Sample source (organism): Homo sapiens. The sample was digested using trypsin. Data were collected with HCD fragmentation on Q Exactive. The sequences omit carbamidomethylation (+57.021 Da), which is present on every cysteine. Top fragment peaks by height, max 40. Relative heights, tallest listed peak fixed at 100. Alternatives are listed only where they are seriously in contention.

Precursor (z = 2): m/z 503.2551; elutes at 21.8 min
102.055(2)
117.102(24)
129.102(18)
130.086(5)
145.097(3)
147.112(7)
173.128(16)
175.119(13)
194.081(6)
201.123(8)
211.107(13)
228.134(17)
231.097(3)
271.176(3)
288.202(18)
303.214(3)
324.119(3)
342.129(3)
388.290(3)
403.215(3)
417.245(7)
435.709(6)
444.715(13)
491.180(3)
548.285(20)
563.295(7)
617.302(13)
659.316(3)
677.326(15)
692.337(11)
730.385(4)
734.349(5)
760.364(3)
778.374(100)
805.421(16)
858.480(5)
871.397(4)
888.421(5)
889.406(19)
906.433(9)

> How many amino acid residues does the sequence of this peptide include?
It has 8 residues.

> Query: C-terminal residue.
It is arginine (R).

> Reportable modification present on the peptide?
No, none.

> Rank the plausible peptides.
VQTEMELR, 99%

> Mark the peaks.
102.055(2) imm. E
117.102(24) ?
129.102(18) ?
130.086(5) ?
145.097(3) ?
147.112(7) ?
173.128(16) ?
175.119(13) y1+
194.081(6) ?
201.123(8) ?
211.107(13) b2-NH3+
228.134(17) b2+
231.097(3) TE internal
271.176(3) y2-NH3+
288.202(18) y2+
303.214(3) ?
324.119(3) ?
342.129(3) ?
388.290(3) ?
403.215(3) ?
417.245(7) y3+
435.709(6) ?
444.715(13) y7-H2O++
491.180(3) TEME internal
548.285(20) y4+
563.295(7) ?
617.302(13) ?
659.316(3) y5-H2O+
677.326(15) y5+
692.337(11) ?
730.385(4) ?
734.349(5) ?
760.364(3) y6-H2O+
778.374(100) y6+
805.421(16) ?
858.480(5) ?
871.397(4) ?
888.421(5) y7-H2O+
889.406(19) y7-NH3+
906.433(9) y7+

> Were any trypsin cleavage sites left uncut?
None present.

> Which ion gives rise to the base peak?
The peak at m/z 778.374 comes from y6+, that is, the last 6 residues (TEMELR), charge 1+.

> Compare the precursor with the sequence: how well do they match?
The deviation from the calculated m/z of 503.2553 is -0.4 ppm.